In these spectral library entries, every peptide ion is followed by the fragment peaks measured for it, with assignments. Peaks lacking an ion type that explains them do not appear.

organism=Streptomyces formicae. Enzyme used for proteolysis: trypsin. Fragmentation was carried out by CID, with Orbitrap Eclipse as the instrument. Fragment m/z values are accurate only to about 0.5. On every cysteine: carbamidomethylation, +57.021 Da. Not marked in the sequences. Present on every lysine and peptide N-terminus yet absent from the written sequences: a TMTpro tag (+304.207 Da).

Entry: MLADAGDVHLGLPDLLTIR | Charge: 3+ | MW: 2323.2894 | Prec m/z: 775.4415
Peak: 607.83 / 70 = b9++; Peak: 615.51 / 29 = y5+; Peak: 616.60 / 15 = y5+ isotope; Peak: 624.34 / 12 = y11++; Peak: 664.32 / 33 = b10++; Peak: 674.22 / 51 = y12++
Peak: 692.87 / 28 = b11++; Peak: 731.43 / 16 = y13++; Peak: 735.54 / 66 = b4+; Peak: 736.47 / 27 = b4+ isotope; Peak: 749.44 / 37 = b12++; Peak: 795.38 / 11 = y15++
Peak: 827.57 / 64 = y7+; Peak: 828.55 / 39 = y7+ isotope; Peak: 846.53 / 9 = b14-H2O++ or b6-NH3+; Peak: 855.41 / 10 = b14++; Peak: 940.64 / 10 = y8+; Peak: 978.53 / 57 = b7+
Peak: 979.53 / 33 = b7+ isotope; Peak: 997.66 / 100 = y9+; Peak: 1077.59 / 49 = b8+; Peak: 1078.57 / 32 = b8+ isotope; Peak: 1110.71 / 38 = y10+
END
Probability correct: 90%